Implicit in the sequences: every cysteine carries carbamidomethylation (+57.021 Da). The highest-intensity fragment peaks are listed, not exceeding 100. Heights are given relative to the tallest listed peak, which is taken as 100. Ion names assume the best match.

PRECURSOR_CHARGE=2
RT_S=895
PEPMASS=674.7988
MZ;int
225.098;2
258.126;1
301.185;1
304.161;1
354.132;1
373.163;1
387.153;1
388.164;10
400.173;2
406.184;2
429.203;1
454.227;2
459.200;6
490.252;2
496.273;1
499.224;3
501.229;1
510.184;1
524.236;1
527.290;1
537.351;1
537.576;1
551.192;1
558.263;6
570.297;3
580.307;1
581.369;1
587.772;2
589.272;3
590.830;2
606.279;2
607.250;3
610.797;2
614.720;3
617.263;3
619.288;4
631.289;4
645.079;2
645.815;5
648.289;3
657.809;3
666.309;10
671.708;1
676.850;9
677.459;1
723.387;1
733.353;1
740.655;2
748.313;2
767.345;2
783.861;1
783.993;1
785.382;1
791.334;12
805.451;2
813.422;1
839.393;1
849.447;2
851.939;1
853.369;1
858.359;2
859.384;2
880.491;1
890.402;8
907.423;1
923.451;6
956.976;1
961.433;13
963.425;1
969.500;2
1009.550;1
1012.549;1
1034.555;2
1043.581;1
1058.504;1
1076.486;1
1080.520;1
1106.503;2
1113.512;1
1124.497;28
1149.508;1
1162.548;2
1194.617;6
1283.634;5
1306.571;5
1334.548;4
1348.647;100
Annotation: y2+ = 304.161; y4+ = 619.288; y6+ = 791.334; y7+ = 890.402; y8+ = 961.433; y9+ = 1124.497; y10++ = 631.289; b2+ = 225.098; b3+ = 388.164; b4+ = 459.200; b5+ = 558.263; y9-H2O+ = 1106.503
Proposed sequence: SHYAVGDEWER
Est. probability: 99%
Modifications: none; Calculated mass: 1347.5844 Da; Error: -1.0 ppm; Bonds covered: 7 of 10; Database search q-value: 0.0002; Protein: Fibronectin (FN1, P02751); Location: 2304-2314; Protein's organism: Homo sapiens; Measured neutral mass: 1347.583 Da; Order taken from the database: G6-D7, E8-W9, E10-R11

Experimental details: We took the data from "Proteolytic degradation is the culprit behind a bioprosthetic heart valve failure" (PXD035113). Organism of origin: Homo sapiens. Proteins were digested with trypsin. Instrument = maXis.